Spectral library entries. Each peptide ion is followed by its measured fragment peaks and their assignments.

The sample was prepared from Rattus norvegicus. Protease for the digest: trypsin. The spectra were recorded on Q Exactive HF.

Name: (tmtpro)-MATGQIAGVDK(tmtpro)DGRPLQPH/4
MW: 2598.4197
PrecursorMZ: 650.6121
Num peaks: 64
110.071 100 Imm-H
156.077 80 y1
175.119 21
227.114 15
230.170 33
233.180 16
235.119 17 y2-H2O
253.130 26 y2
276.065 15
290.081 14
305.215 28 whole tag
307.185 14
323.225 51
376.252 17
388.289 15
389.725 17
436.255 26 b1
440.283 33
451.320 49
507.292 28 b2
516.311 22
538.352 26
553.331 29
585.368 18
590.329 23 b3-H2O
608.340 34 b3
620.341 14
633.354 72
647.351 14 b4-H2O
652.401 37
653.378 34
665.361 27 b4
682.388 16
739.432 22
742.407 41
746.441 26
747.395 21
765.427 19 a5
784.470 13
793.421 74 b5
796.453 33
804.448 36 y7
813.443 17
818.434 14
819.437 29
867.490 34
911.420 16
932.523 14
1029.622 15
1039.591 15
1043.609 24
1128.693 29
1140.641 15
1145.665 23
1199.728 60
1300.781 45
1441.815 16
1462.764 17
1537.813 20
1555.882 17
1622.893 35 y12
1693.933 48 y13
1807.018 14 y14
1884.967 16
ID confidence: secure